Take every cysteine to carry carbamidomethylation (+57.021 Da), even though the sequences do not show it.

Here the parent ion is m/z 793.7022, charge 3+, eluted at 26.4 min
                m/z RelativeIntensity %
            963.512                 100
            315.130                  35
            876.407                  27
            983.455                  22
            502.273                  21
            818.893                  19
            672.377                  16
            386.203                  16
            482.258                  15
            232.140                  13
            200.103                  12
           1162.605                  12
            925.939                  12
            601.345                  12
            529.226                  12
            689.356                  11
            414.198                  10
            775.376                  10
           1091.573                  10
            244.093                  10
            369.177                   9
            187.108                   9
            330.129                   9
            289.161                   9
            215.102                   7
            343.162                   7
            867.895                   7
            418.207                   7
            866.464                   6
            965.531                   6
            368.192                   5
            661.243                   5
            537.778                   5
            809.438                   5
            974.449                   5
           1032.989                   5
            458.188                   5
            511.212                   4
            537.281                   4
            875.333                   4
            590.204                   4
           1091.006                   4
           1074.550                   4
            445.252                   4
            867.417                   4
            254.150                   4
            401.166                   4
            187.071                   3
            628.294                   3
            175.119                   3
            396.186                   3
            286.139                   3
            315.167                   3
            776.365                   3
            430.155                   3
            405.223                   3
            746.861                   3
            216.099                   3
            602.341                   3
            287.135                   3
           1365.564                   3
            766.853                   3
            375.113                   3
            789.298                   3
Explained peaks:
y1	175.12
y2	232.14
y3	289.16
y5	445.25
y6	502.27
y7	601.35
y8	672.38
y9	809.44
y9^2+	405.22
y10	866.46
y11	963.51
y11^2+	482.26
y12	1091.57
y13	1162.61
y15^2+	689.36
y16^2+	746.86
y17^2+	775.38
y18^2+	818.89
y19^2+	876.41
y20^2+	925.94
y21^2+	983.46
y22^2+	1032.99
b3	200.10
b4	315.13
b5	414.20
b6	529.23
b7	628.29
y12-NH3	1074.55
y12-NH3^2+	537.78
y19-NH3^2+	867.90
y21-H2O^2+	974.45
b5-H2O	396.19
b6-H2O	511.21
a4	287.14
a5	386.20
internal AD	187.07
internal DV-CO	187.11
internal DV	215.10
internal SQ	216.10
internal GAD	244.09
internal ADV	286.14
internal DVD	330.13
internal GADV	343.16
internal DSGD	375.11
internal ADVD	401.17
Putative peptide: AGADVDVDSGDSQAQPGHAVGGVGGR
Conf.: 0.99
PTMs: none
Calculated monoisotopic mass: 2378.0847 Da
Matched intensity: 86%
Cleavages seen: 21 of 25
Species: Frankia alni
Residues the ladder does not order: A1-A3, S12-Q13, G22-V23

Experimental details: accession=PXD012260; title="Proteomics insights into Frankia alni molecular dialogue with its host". Sample: Frankia alni ACN14a. Experimental condition: strain: ACN14a. Protease: trypsin. Recorded on Q Exactive.